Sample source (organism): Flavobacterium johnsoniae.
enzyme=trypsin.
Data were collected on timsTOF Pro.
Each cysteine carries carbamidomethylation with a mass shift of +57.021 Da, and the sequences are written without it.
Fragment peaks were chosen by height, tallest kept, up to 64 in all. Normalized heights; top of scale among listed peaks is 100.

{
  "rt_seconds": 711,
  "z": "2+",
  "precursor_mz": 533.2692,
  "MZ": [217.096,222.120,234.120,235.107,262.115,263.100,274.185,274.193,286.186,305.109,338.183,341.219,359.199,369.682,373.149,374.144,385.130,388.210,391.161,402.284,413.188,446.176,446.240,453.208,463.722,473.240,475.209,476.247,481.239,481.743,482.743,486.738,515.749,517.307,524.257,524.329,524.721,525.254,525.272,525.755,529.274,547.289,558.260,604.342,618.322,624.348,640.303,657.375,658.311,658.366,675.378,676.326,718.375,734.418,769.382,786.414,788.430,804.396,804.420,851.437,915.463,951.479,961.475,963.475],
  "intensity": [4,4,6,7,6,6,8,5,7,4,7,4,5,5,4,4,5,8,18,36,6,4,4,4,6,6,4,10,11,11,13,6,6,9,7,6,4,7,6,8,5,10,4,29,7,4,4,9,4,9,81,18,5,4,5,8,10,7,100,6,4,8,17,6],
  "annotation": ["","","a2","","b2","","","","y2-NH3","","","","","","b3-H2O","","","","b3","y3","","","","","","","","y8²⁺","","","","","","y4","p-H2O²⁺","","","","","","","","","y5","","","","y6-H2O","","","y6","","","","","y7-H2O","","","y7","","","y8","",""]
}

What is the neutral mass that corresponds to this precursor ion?
1064.524 Da, found by subtracting 1.00728 from the m/z and multiplying the difference by 2.

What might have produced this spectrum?
NFEASDVRK
Estimated confidence: firm